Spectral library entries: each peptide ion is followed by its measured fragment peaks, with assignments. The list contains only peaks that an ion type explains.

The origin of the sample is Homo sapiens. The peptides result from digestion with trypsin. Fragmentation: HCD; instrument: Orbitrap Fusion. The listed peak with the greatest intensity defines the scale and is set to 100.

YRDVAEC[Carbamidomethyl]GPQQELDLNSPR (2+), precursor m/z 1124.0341
175.119	6	y1
255.146	10	y2-NH3
272.173	13	y2
303.147	7	b2-NH3
320.175	9	b2
342.181	5	y3-NH3
418.177	5	b3-NH3
435.203	16	b3
586.334	100	y5
701.353	8	y6
734.348	24	b6
814.451	8	y7
894.385	7	b7
1071.527	6	y9
1115.029	19	parent-H2O++
1115.520	67	parent-NH3++
1296.653	7	y11
1353.680	11	y12
1433.635	12	b12
1513.721	17	y13
1546.723	7	b13
1642.781	7	y14
1661.726	84	b14
1812.866	19	y16
1888.863	6	b16
1927.878	5	y17
1958.875	5	b17-NH3
1975.879	6	b17
P(correct): 99%

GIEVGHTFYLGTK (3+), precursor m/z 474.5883
102.056	6	E immonium
110.072	45	H immonium
120.081	26	F immonium
129.103	24	y1-H2O
130.087	9	y1-NH3
136.076	17	Y immonium
143.118	100	a2
147.113	17	y1
167.093	4	int(GH-CO)
171.113	20	b2
195.089	7	int(GH)
201.124	21	y4-NH3++
229.119	7	int(EV)
248.163	5	y2
305.184	12	y3
418.268	7	y4
483.756	7	y8++
503.263	10	y9-H2O++
512.269	11	y9++
561.804	7	y10++
581.336	6	y5
617.318	25	y11-H2O++
626.326	9	y11++
728.403	11	y6
829.448	23	y7
1023.529	8	y9
P(correct): 99%

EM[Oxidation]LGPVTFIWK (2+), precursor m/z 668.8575
102.056	38	a1
104.054	62	M immonium
120.082	89	F immonium
129.103	100	y1-H2O
130.087	41	y1-NH3
147.113	96	y1
159.092	23	W immonium
213.087	23	b2-CH4SO
259.076	79	b2-H2O
277.087	36	b2
333.196	41	y2
694.397	33	y5
890.519	51	y7
947.533	56	y8
1060.637	32	y9
P(correct): 99%